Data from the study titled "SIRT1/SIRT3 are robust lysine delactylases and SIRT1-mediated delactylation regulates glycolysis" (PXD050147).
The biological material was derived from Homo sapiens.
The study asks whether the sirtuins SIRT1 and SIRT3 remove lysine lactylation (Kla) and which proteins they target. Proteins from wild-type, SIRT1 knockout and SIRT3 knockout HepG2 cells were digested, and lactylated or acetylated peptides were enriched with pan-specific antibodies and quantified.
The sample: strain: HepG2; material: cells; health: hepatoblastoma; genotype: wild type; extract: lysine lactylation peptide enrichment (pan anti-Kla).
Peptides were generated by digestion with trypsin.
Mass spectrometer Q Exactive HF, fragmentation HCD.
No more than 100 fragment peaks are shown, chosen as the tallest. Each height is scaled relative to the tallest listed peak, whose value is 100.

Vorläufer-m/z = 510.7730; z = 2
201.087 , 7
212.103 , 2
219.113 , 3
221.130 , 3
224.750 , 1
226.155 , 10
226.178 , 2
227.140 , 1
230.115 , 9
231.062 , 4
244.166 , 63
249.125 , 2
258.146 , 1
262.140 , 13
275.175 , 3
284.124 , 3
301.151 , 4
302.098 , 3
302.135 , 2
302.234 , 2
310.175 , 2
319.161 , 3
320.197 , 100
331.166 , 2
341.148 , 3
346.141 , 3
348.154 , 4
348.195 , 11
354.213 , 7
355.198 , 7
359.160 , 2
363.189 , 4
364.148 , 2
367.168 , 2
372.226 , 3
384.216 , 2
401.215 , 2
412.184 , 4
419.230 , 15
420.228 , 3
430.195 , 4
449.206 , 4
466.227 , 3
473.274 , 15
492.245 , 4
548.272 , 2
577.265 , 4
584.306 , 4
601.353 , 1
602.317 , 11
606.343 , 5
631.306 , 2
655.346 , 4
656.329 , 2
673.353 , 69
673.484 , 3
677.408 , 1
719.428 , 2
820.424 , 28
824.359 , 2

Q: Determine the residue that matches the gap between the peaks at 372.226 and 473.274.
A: Gap: 101.048 | Match: threonine (T) | Residue mass: 101.048

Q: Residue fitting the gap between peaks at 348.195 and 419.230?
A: The spacing comes out at 71.035. That corresponds to alanine (A), residue mass 71.037.

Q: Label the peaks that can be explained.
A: 244.166 y2 +PK | 372.226 y3 +Q | 473.274 y4 +T | 602.317 y5 +E | 673.353 y6 +A | 820.424 y7 +F | 348.195 b2 +K(lac)F | 419.230 b3 +A | 548.272 b4 +E | 226.155 y2-H2O | 227.140 y2-NH3 | 354.213 y3-H2O | 355.198 y3-NH3 | 584.306 y5-H2O | 655.346 y6-H2O | 656.329 y6-NH3 | 331.166 b2-NH3 | 631.306 b5-H2O | 320.197 a2 | 201.087 internal-AE | 212.103 internal-TQ-H2O | 219.113 internal-FA | 230.115 internal-TQ | 284.124 internal-AET-H2O | 302.135 internal-AET | 341.148 internal-ETQ-H2O | 348.154 internal-FAE | 359.160 internal-ETQ | 430.195 internal-AETQ | 449.206 internal-FAET

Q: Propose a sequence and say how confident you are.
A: K(lac)FAETQPK
Confidence: 0.90

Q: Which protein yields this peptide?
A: Elongation factor 1-gamma (EEF1G, P26641), residues 220 to 227.

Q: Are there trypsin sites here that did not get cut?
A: No site was missed.

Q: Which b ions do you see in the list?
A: b2, b3 and b4.